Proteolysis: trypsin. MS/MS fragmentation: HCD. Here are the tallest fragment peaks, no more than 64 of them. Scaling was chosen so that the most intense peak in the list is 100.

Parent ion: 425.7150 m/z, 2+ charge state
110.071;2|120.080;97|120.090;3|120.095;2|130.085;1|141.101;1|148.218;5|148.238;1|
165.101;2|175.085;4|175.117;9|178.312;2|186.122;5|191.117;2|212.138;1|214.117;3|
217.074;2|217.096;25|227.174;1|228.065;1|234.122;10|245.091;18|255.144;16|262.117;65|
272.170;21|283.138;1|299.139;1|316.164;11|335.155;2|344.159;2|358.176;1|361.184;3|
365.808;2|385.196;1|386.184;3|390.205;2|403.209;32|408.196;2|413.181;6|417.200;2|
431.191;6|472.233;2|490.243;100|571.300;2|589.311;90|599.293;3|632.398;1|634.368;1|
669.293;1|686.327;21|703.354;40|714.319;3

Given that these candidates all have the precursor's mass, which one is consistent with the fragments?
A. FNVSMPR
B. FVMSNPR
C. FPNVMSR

Candidate A. Matched b and y ions per candidate: 8 for A, 3 for B and 2 for C.

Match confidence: secure, 99%
Peaks accounted for:
175.117: y1+
272.170: y2+
403.209: y3+
490.243: y4+
589.311: y5+
703.354: y6+
262.117: b2+
361.184: b3+
255.144: y2-NH3+
386.184: y3-NH3+
472.233: y4-H2O+
571.300: y5-H2O+
686.327: y6-NH3+
245.091: b2-NH3+
344.159: b3-NH3+
431.191: b4-NH3+
234.122: a2+
417.200: precursor-NH3++
186.122: internal-NV-CO
214.117: internal-NV
120.080: Imm-F